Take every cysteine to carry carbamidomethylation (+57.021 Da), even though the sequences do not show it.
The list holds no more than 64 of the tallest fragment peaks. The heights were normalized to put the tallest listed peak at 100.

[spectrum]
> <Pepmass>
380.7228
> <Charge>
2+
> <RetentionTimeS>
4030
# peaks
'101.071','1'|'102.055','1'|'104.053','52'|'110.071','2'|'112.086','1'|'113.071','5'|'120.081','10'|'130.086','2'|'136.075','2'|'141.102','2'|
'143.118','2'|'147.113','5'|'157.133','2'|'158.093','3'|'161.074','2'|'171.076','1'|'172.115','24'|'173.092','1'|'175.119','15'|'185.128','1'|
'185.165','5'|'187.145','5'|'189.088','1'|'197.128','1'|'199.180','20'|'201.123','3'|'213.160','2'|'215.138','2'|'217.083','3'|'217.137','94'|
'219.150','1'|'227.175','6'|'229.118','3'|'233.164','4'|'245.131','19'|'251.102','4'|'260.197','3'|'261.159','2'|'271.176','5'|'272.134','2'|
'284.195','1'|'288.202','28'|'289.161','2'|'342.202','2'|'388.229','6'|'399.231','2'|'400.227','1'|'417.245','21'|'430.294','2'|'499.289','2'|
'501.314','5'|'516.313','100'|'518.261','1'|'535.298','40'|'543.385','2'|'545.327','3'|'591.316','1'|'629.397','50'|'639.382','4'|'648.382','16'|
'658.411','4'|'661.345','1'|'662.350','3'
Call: MLVGNVK
Assignment confidence: strong
Modified residues: none; Molecular formula: C33H61N9O9S; Monoisotopic mass: 759.4313 Da; Precursor mass error: -0.3 ppm; Explained intensity: 57%; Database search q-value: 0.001
Peak labels:
- 516.313: y5
- 217.137: a2
- 104.053: M immonium
- 629.397: y6
- 417.245: y4
- 245.131: b2
- 147.113: y1
- 185.165: internal LV-CO
- 130.086: y1-NH3
- 213.160: internal LV
- 499.289: y5-NH3

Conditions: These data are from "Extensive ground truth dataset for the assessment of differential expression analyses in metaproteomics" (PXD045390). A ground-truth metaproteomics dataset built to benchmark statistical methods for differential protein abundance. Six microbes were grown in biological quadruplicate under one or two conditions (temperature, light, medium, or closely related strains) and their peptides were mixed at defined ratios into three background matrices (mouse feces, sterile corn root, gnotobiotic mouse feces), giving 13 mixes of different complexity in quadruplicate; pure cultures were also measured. The digesting enzyme was trypsin. Acquired on Orbitrap Exploris 480 with HCD.